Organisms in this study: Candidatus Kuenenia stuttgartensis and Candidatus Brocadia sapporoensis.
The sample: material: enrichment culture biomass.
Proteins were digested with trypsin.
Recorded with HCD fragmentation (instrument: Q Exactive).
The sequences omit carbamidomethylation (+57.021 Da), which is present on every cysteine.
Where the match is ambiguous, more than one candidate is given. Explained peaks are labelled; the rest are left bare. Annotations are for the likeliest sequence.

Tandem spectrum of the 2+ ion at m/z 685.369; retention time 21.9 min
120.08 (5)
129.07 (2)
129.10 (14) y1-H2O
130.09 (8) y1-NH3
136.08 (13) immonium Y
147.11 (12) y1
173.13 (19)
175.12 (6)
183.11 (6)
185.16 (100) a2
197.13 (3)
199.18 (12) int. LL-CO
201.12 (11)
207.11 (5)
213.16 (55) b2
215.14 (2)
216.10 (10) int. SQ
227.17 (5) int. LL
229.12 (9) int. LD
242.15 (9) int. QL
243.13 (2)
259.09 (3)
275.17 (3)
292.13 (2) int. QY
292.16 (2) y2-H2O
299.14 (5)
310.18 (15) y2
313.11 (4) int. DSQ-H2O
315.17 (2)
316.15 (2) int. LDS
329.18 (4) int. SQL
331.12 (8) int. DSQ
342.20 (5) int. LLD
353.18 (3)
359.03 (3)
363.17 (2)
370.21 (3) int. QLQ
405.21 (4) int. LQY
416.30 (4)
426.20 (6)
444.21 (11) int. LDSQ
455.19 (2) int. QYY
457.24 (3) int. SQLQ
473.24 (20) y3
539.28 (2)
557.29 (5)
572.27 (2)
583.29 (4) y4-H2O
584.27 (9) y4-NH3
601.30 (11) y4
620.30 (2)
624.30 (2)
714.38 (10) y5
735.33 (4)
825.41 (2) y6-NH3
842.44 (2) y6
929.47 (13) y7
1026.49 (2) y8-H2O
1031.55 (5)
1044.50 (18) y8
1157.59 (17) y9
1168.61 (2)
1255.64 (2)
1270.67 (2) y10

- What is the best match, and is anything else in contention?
  1. VLLDSQLQYYK	99%
Apparently also in the isolation window: SLEEVLESHGSNIEDLKR, 3+, precursor 685.68. Ions: 175.12: y1, 201.12: b2, 416.30: y3, 1031.55: y9, 1168.61: y10, 1255.64: y11